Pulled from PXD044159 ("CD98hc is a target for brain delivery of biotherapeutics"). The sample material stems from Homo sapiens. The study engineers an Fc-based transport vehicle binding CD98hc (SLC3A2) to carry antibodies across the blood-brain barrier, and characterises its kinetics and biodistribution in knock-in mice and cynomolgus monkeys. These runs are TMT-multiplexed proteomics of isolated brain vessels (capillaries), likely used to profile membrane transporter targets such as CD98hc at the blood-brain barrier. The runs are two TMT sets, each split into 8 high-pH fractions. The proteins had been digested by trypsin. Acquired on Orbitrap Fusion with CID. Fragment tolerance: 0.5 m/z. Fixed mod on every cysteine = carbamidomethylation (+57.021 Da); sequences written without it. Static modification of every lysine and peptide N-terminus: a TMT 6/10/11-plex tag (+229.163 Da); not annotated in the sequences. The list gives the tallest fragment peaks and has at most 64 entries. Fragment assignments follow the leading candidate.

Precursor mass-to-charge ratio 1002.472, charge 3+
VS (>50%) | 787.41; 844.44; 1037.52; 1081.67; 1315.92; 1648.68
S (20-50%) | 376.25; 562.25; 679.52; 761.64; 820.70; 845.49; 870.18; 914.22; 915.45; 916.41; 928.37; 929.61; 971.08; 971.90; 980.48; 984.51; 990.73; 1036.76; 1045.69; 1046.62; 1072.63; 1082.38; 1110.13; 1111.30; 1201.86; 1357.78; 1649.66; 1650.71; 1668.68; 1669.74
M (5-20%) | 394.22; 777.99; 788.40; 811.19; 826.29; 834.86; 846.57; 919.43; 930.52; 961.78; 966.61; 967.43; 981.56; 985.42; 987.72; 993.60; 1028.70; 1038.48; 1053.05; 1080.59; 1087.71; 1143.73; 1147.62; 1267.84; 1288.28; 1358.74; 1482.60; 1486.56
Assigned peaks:
844.44	y5
1081.67	b17^2+
1315.92	b21^2+
1648.68	b12
787.41	y4
845.49	y5 M+1
915.45	y6
980.48	b15^2+
1649.66	b12 M+1
679.52	y10^2+
1072.63	b17-H2O^2+
1110.13	b18^2+
916.41	y6 M+1
376.25	y1
562.25	y2
1357.78	y10
394.22	y4^2+
1143.73	y18^2+
1358.74	y10 M+1
788.40	y4 M+1
1147.62	y8
Matches: {"MTEEFDEDSGDYPLTMAGPQWK": "confident, 99%"}
Molecular formula: C127[13C]8H199N27[15N]2O44S2
Monoisotopic mass: 3004.3876 Da
Bonds covered: 9 of 21
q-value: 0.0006
Source protein: Cohesin subunit SA-2 (STAG2, Q8N3U4)
Residues: 148-169
Measured neutral mass: 3004.394 Da